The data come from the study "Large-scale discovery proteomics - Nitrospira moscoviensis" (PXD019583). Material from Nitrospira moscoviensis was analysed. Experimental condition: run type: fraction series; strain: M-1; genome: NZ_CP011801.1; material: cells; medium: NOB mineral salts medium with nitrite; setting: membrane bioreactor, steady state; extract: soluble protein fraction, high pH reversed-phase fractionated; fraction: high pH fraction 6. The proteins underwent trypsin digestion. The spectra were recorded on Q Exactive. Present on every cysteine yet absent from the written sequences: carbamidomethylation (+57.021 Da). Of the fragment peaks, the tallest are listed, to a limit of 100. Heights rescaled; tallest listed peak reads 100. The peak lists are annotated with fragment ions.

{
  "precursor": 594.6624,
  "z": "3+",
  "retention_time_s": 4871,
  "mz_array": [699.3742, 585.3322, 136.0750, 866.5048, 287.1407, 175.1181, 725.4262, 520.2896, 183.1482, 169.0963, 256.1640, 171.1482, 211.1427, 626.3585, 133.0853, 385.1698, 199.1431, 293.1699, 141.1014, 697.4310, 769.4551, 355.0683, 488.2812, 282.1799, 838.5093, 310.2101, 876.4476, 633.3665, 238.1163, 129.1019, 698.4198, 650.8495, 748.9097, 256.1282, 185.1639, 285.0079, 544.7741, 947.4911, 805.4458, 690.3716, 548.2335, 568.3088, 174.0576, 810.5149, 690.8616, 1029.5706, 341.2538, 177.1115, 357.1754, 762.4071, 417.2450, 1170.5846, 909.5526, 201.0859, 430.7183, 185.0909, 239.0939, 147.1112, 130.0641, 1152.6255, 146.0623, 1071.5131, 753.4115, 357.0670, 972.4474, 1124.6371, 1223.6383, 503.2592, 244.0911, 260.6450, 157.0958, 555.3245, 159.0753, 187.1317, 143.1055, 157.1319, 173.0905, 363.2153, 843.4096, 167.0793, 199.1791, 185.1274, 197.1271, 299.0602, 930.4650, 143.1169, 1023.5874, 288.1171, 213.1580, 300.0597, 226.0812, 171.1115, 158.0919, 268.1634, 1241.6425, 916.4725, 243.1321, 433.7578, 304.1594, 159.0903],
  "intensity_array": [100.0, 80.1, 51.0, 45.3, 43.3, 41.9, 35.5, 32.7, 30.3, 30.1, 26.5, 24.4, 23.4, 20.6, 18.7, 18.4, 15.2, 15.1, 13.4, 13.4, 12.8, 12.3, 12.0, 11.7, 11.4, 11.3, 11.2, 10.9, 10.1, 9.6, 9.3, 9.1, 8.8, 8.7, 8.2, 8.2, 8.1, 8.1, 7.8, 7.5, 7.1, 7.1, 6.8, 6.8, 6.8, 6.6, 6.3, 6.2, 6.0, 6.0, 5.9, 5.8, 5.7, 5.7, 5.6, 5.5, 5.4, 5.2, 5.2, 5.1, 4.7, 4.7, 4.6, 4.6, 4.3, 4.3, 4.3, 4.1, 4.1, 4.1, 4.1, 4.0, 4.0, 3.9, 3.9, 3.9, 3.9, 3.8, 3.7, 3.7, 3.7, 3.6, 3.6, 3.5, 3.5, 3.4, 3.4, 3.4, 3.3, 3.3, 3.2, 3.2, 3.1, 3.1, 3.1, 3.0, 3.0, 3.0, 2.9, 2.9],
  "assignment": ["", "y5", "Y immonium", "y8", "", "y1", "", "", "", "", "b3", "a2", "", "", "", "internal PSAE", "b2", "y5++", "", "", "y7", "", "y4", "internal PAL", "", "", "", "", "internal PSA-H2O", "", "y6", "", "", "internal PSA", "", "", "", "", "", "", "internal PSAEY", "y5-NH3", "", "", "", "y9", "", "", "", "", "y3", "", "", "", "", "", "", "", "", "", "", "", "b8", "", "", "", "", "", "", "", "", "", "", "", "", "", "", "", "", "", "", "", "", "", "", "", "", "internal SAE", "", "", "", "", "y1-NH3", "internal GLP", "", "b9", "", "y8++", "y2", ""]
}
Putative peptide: VVGLPSAEYPALPAIER, 99%
Error: -3.9 ppm
Matched intensity: 38%
Cleavages seen: 11 of 16
Protein: Beta sliding clamp (dnaN, A0A0K2G663)
Position in protein: 107-123
Taxon: Nitrospira moscoviensis
Precursor neutral mass: 1780.965 Da
Residues the ladder does not order: L4-E8